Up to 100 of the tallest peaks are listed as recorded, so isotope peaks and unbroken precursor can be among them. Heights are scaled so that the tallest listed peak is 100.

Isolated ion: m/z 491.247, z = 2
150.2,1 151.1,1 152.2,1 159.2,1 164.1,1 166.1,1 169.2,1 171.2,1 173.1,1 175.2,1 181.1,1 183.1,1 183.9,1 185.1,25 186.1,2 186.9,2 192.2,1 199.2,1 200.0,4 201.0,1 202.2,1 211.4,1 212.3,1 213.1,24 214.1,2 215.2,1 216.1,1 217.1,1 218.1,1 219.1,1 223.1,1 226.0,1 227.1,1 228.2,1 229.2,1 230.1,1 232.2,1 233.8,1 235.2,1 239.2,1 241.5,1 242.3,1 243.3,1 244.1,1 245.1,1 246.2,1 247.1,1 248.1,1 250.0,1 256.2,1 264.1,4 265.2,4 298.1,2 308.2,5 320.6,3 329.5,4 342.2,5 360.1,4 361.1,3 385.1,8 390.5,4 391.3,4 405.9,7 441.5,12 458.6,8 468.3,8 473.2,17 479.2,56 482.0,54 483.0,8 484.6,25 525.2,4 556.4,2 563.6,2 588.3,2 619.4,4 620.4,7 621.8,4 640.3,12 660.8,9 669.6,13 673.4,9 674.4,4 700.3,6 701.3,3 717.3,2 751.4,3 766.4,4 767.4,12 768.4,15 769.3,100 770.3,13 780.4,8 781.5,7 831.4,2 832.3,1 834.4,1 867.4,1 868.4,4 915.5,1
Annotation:
525.2,y4
640.3,y5
769.3,y6
385.1,y6^2+
868.4,y7
213.1,b2
342.2,b3
588.3,b5
717.3,b6
751.4,y6-18
185.1,a2
482.0,p-18^2+
770.3,y6 isotope
Plausible peptides:
- LVEDMENK(+4.03) (99%)
Mods: a SILAC label on K8
Molecular formula: C40H64[2H]4N10O16S
Calculated mass: 980.4787 Da
Bond coverage: 6 of 7
Taxon: Homo sapiens
Neutral mass: 980.479 Da

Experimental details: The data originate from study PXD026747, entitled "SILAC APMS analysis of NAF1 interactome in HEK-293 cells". Origin (species): Homo sapiens. The sample: strain: Flp-In T-REx 293; material: cells; time: 3 h induction. Enzymatic digestion was performed using trypsin. The measurements were made on LTQ Orbitrap Elite. Fragment tolerance: 0.5 m/z.